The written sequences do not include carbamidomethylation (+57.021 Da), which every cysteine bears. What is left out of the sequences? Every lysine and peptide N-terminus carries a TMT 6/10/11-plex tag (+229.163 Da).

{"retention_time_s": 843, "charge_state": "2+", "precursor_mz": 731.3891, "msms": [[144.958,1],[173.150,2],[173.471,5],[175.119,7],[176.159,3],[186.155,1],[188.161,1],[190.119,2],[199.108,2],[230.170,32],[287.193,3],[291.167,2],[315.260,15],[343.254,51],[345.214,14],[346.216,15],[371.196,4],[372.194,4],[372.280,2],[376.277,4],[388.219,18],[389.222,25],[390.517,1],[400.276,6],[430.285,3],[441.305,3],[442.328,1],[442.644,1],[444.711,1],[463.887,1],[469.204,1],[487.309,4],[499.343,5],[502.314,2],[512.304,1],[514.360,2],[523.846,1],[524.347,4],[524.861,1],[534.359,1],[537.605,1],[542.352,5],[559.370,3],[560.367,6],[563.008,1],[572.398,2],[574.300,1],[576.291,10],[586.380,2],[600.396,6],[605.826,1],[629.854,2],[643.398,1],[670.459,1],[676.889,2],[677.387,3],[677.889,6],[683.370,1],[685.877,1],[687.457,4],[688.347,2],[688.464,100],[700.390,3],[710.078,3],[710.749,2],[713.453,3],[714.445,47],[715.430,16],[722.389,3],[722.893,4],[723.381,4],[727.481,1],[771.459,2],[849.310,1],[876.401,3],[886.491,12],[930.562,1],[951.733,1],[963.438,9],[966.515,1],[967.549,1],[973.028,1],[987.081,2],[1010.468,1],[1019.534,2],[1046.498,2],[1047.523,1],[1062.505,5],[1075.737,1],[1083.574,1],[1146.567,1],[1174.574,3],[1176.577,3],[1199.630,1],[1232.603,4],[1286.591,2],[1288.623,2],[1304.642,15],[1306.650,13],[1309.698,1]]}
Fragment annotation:
  175.119 y1+
  576.291 y4+
  876.401 y8+
  963.438 y9+
  1062.505 y10+
  287.193 b1+
  400.276 b2+
  499.343 b3+
  586.380 b4+
  643.398 b5+
  771.459 b7+
  886.491 b8+
  1174.574 b10+
  372.280 a2+
  722.389 precursor-H2O++
  230.170 cleaved tag
  722.893 precursor-H2O++ 13C
First choice: GLVSGGADCQLR - fairly high, 90%
Mods: only the fixed ones
Molecular formula: C57[13C]4H105N18[15N]O20S
Error: +1.9 ppm
Share of listed intensity explained: 18%
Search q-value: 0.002
Precursor neutral mass: 1460.764 Da

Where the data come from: The sample was obtained from Chlamydomonas reinhardtii. The sample: material: extracellular vesicles from culture medium. Proteolysis was carried out with trypsin. Instrument = Orbitrap Fusion; fragmentation = HCD.